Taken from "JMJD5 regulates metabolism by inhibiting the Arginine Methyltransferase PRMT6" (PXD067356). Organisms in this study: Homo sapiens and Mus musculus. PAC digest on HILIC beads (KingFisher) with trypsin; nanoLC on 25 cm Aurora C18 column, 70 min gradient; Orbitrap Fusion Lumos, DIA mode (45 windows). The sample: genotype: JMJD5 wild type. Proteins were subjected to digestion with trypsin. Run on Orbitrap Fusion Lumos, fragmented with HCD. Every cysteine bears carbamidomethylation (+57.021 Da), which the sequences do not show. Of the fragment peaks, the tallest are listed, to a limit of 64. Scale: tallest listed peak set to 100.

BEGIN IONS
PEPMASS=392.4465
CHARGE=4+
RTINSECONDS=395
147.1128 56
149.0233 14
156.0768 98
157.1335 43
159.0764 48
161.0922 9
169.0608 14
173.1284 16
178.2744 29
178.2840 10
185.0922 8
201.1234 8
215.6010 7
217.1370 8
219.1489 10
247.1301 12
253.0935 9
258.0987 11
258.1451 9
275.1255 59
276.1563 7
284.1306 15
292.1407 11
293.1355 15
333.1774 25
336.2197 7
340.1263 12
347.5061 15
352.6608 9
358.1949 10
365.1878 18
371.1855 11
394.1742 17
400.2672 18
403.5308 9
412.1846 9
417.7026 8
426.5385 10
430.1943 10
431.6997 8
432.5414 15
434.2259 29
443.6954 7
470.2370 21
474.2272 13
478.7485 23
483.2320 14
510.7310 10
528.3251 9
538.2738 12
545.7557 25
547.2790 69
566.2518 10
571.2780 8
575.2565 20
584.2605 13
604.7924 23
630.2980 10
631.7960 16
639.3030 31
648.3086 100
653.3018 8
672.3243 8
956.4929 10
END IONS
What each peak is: 147.11 y1 | 276.16 y2 | 333.18 y3 | 434.23 y4 | 571.28 y5 | 956.49 y8 | 478.75 y8(2+) | 547.28 y9(2+) | 365.19 y9(3+) | 604.79 y10(2+) | 403.53 y10(3+) | 648.31 y11(2+) | 432.54 y11(3+) | 470.24 y12(3+) | 159.08 b2 | 258.15 y2-18 | 538.27 y9-18(2+) | 639.30 y11-18(2+) | 173.13 int. LS-28 | 201.12 int. LS | 253.09 int. DH | 340.13 int. SDH
Interpretation: SALSDHQRTHTGEK (0.99)
Modifications: none; Monoisotopic mass: 1565.7546 Da; Backbone bonds with an ion: 10 of 13; Protein match: RB-associated KRAB zinc finger protein (RBAK, Q9NYW8); Species: Homo sapiens